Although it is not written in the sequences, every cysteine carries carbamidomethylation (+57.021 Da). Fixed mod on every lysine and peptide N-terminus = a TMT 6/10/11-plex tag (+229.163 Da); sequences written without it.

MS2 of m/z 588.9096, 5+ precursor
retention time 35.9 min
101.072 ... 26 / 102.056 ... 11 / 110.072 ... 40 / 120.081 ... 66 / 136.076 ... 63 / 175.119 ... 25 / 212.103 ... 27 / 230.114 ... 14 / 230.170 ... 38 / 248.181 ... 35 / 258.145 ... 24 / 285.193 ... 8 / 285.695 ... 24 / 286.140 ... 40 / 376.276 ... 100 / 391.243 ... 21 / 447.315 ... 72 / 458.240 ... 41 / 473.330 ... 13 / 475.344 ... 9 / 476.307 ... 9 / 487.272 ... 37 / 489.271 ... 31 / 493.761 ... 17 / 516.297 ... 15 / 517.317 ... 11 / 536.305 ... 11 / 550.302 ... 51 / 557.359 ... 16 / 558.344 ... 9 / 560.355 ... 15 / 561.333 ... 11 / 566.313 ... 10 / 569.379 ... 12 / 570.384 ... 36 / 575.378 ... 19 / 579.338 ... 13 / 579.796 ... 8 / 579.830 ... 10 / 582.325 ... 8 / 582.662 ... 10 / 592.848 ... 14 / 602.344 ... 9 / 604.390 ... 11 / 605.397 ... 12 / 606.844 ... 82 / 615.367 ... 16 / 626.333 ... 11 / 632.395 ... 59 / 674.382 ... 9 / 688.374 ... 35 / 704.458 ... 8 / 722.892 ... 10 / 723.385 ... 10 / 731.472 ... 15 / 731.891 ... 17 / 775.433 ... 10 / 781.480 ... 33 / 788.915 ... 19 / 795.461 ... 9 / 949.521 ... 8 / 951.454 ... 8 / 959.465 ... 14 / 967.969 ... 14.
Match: TSRPEN[Deamidated]AIIYSNNEDFQVGQAK (prob. 0.95)
Modifications: deamidation on N6
Chemical formula: C122[13C]8H204N32[15N]2O43
Calculated monoisotopic mass: 2939.5031 Da
Mass error: +2.9 ppm
Bonds covered: 13 of 21
From protein: Transketolase (Tkt, P50137)
Protein positions: 472-493
Stretches of unproven order: T1-N6, N13-D15, F16-Q17
Fragment ions: imm Q (101.07) | imm E (102.06) | imm F (120.08) | imm Y (136.08) | whole tag (230.17) | y1 (376.28) | y2 (447.32) | b6++ (458.24) | b7++ (493.76) | b8++ (550.30) | y3-H2O (557.36) | y3-NH3 (558.34) | y3 (575.38) | b9++ (606.84) | y4-NH3 (615.37) | y4 (632.40) | b10++ (688.37) | b11-H2O++ (722.89) | b11-NH3++ (723.39) | y5 (731.47) | b11++ (731.89) | b12++ (788.92) | b15-NH3++ (959.47) | b15++ (967.97)

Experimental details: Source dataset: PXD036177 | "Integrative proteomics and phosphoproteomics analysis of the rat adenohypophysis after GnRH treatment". The material is from Rattus norvegicus. Conditions of this sample: material: adenohypophysis; multiplexed conditions: negative control and GnRH (gonadorelin) treated. Protein digestion was performed with trypsin. Acquisition: HCD on Q Exactive HF.